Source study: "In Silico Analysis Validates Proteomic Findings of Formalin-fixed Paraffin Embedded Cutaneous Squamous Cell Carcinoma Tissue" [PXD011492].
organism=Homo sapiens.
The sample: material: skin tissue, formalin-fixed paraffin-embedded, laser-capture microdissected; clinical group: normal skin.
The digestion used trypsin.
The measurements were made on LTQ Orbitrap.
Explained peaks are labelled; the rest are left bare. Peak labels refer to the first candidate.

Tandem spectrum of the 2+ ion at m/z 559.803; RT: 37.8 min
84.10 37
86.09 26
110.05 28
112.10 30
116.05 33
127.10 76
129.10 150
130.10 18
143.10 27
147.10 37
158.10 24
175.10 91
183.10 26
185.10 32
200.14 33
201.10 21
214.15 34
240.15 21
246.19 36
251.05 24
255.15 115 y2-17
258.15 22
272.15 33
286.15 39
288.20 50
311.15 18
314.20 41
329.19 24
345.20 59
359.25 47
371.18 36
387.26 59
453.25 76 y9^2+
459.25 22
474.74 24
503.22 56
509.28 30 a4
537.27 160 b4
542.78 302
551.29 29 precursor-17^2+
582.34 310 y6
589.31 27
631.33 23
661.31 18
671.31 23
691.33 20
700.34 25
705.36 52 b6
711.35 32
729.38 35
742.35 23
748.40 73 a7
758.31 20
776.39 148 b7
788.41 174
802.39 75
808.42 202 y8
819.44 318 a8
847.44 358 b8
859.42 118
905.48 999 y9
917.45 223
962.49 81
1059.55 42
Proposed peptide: [+57.0215]-RPPEPAAAPR [likely, 80%]; alternatively other [long shot, 20%]
Neutral mass: 1117.591 Da